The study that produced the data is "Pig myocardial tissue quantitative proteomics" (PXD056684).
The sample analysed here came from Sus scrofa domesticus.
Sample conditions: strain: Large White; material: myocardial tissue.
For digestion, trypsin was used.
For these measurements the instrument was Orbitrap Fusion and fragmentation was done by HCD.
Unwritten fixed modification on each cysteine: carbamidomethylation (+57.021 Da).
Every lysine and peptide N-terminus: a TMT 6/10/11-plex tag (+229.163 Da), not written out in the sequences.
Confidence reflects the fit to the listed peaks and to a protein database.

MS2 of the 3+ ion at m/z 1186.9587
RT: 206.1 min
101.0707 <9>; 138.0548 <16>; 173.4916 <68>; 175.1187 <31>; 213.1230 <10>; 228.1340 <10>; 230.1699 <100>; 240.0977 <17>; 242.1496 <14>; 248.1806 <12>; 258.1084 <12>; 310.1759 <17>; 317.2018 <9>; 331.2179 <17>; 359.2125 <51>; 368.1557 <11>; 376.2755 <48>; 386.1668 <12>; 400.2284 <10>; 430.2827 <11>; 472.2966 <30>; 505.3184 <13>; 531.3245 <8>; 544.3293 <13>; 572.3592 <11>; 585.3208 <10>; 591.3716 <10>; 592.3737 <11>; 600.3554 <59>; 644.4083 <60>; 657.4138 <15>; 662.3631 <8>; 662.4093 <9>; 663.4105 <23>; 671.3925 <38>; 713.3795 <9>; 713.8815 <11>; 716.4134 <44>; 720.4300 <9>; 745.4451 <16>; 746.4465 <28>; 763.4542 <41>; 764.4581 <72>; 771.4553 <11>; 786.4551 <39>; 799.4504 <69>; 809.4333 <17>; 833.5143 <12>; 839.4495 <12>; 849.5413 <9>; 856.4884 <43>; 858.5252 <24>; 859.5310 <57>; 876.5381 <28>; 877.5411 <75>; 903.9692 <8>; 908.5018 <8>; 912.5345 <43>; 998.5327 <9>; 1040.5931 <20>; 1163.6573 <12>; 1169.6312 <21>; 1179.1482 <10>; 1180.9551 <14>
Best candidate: ELQAQLQEQQVQVEMDMSKPDLTAALR via the M+1 peak - 0.85
PTMs: only the fixed ones | Calculated monoisotopic mass: 3556.8635 Da | Intensity explained: 46% | Backbone bonds with an ion: 15 of 26 | Observed mass: 3557.854 Da (M+1 peak) | Residues whose order the peaks leave open: Q9-V13, M15-D16, M17-K19, P20-D21, T23-L26
Fragment assignments: 230.1699 whole tag | 799.4504 b5 | 644.4083 y6 | 600.3554 b3 | 359.2125 b1 | 716.4134 y11++ | 856.4884 y8 | 912.5345 b6 | 671.3925 b4 | 175.1187 y1 | 472.2966 b2 | 1169.6312 b8 | 1040.5931 b7 | 331.2179 a1 | 1180.9551 parent-NH3+++ | 839.4495 y13++ | 386.1668 int(QEQ) | 572.3592 a3 | 771.4553 a5 | 368.1557 int(QEQ-H2O) | 101.0707 immonium Q | 903.9692 y14++ | 531.3245 y5